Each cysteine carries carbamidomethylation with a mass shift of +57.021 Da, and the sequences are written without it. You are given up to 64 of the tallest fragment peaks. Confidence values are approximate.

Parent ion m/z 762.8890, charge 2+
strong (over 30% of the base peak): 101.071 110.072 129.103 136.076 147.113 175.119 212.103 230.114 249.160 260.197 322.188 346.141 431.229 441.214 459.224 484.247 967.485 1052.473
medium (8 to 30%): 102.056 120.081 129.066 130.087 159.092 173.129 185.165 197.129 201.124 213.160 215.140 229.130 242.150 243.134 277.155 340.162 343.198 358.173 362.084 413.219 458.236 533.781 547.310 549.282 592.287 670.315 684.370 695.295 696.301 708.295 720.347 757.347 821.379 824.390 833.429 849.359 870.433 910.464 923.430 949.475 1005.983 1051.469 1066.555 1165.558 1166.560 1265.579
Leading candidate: [Gln->pyro-Glu]-QFSLVGPEHGTEIK [confident]
Precursor mass error: +0.9 ppm | Taxon: Mus musculus | Precursor neutral mass: 1523.763 Da | Residues the ladder does not order: Q1-S3, P7-E8, G10-E12
Explained peaks: imm. Q (101.071); imm. E (102.056); imm. H (110.072); imm. F (120.081); y1-H2O (129.103); y1-NH3 (130.087); y1 (147.113); y2 (260.197); b3 (346.141); a4 (431.229); b4-H2O (441.214); b4 (459.224); y9++ (484.247); y10++ (533.781); y5 (547.310); y6 (684.370); b8-NH3 (824.390); y8 (910.464); y9-H2O (949.475); y9 (967.485); y10 (1066.555); b12 (1265.579)

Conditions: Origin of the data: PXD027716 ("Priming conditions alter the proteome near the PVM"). Species of origin: Mus musculus. Experimental condition: strain: T. gondii ME49 expressing GFP and luciferase; material: bone marrow-derived dendritic cells; treatment: Toxoplasma gondii infection; time: 2 h post-infection. The peptides result from digestion with trypsin. The mass spectrometer used was Q Exactive HF, with HCD as the fragmentation method.